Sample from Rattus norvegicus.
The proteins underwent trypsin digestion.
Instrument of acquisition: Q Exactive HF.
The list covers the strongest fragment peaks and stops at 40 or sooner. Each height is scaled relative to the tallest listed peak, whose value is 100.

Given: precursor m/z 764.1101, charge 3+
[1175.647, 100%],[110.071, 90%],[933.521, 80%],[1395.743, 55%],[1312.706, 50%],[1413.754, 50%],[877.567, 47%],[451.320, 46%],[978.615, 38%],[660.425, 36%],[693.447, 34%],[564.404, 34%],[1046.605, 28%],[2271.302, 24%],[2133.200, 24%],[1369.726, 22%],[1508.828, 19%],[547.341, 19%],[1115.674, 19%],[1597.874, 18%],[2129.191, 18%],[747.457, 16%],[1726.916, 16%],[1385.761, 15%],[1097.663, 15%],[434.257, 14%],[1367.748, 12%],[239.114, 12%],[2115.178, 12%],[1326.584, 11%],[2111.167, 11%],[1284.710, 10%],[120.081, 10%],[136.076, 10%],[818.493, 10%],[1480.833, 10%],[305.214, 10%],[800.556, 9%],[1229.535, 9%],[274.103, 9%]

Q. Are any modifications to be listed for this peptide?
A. Yes, a TMTpro tag on the N-terminus and a TMTpro tag on K15.

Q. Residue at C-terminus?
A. K, lysine.

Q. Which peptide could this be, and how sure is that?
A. [TMTpro]-ELISADLEHTLAELK[TMTpro]
Conf.: very high, 99%

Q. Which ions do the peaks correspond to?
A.
451.320  y1+
564.404  y2+
693.447  y3+
877.567  y5+
978.615  y6+
1115.674  y7+
434.257  b1+
547.341  b2+
660.425  b3+
747.457  b4+
818.493  b5+
933.521  b6+
1046.605  b7+
1175.647  b8+
1312.706  b9+
1413.754  b10+
1597.874  b12+
1726.916  b13+
1097.663  y7-H2O+
1395.743  b10-H2O+
1508.828  b11-H2O+
1284.710  a9+
1385.761  a10+
239.114  int. HT
274.103  int. SAD
110.071  immonium H
305.214  cleaved tag